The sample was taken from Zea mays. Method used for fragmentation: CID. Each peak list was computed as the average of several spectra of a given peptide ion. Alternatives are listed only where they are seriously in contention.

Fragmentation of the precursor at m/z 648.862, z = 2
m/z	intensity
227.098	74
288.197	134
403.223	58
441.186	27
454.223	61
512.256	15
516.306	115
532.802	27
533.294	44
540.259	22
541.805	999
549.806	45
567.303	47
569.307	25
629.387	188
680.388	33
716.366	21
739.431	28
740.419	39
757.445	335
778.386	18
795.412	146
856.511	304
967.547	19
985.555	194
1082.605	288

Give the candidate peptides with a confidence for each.
  DVPEVQLLDIR (99%)

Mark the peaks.
| m/z | ion |
|---|---|
| 288.197 | y2 |
| 403.223 | y3 |
| 516.306 | y4 |
| 629.387 | y5 |
| 757.445 | y6 |
| 856.511 | y7 |
| 985.555 | y8 |
| 1082.605 | y9 |
| 541.805 | y9²⁺ |
| 441.186 | b4 |
| 540.259 | b5 |
| 739.431 | y6-H2O |
| 740.419 | y6-NH3 |
| 967.547 | y8-H2O |
| 532.802 | y9-H2O²⁺ |
| 533.294 | y9-NH3²⁺ |
| 512.256 | a5 |
| 227.098 | int(PE) |
| 454.223 | int(PEVQ) |
| 567.303 | int(PEVQL) |
| 680.388 | int(PEVQLL) |

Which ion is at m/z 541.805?
The signal at m/z 541.805 corresponds to y9²⁺, namely the last 9 residues (PEVQLLDIR), charge 2+.